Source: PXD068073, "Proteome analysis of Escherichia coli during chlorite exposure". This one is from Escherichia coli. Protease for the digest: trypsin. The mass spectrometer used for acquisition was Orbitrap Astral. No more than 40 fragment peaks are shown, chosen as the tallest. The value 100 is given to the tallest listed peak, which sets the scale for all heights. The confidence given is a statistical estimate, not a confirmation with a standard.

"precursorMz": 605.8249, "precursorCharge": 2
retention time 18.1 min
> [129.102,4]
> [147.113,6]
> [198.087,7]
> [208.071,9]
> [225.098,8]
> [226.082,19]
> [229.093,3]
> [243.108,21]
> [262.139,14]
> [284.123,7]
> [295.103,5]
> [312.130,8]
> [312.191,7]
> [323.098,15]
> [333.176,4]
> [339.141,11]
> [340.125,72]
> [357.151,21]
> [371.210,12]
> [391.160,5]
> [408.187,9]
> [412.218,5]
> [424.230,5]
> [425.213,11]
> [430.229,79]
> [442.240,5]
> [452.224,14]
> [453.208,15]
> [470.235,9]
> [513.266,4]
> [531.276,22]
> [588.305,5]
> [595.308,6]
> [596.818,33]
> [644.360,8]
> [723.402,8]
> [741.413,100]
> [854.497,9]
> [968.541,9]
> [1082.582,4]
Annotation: 129.102 (y1-H2O), 147.113 (y1), 225.098 (b2-H2O), 226.082 (b2-NH3), 229.093 (int. NN), 243.108 (b2), 262.139 (y2), 284.123 (int. PAD), 312.191 (int. PLT), 333.176 (y3), 339.141 (b3-H2O), 340.125 (b3-NH3), 357.151 (b3), 371.210 (y7(2+)), 412.218 (y4-H2O), 430.229 (y4), 442.240 (a4), 452.224 (b4-H2O), 453.208 (b4-NH3), 470.235 (b4), 513.266 (y5-H2O), 531.276 (y5), 595.308 (int. PLTPAD), 596.818 (parent-H2O(2+)), 644.360 (y6), 723.402 (y7-H2O), 741.413 (y7), 854.497 (y8), 968.541 (y9), 1082.582 (y10)
Peptide call: QNNLPLTPADK (very high, 99%)
Formula: C52H87N15O18 | Calculated monoisotopic mass: 1209.6354 Da | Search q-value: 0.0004 | Protein: Protein-methionine-sulfoxide reductase catalytic subunit MsrP (msrP, Q8XB74) | Organism: Escherichia coli | Peptide ends: one end was not made by the enzyme | Order not shown by the fragments: none